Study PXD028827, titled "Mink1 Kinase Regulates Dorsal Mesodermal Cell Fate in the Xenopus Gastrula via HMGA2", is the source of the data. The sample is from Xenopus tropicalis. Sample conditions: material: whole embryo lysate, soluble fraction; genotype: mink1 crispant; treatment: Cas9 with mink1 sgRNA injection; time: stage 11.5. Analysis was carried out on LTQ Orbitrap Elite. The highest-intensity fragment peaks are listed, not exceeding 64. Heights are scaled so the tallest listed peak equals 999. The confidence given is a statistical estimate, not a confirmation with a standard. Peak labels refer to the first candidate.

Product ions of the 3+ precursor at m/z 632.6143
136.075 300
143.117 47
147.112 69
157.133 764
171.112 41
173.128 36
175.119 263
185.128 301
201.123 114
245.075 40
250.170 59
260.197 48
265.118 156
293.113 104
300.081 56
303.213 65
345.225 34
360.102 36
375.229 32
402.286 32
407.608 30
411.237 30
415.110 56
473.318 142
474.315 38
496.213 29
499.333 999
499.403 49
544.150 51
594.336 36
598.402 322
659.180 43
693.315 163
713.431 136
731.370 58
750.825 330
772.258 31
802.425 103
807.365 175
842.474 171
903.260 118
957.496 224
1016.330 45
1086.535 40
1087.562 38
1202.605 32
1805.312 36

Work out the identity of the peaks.
175.12 -> y1 +R | 303.21 -> y2 +K | 402.29 -> y3 +V | 499.33 -> y4 +P | 250.17 -> y4^2 | 598.40 -> y5 +V | 713.43 -> y6 +D | 842.47 -> y7 +E | 957.50 -> y8 +D | 1086.54 -> y9 +E | 185.13 -> b2 +AI | 693.32 -> y12-H3PO4^2 | 750.83 -> y13-H3PO4^2 | 807.37 -> y14-H3PO4^2 | 157.13 -> a2 | 245.08 -> int(DE) | 360.10 -> int(DDE)

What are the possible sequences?
AIIDS(+79.97)DDEDEDVPVKR - high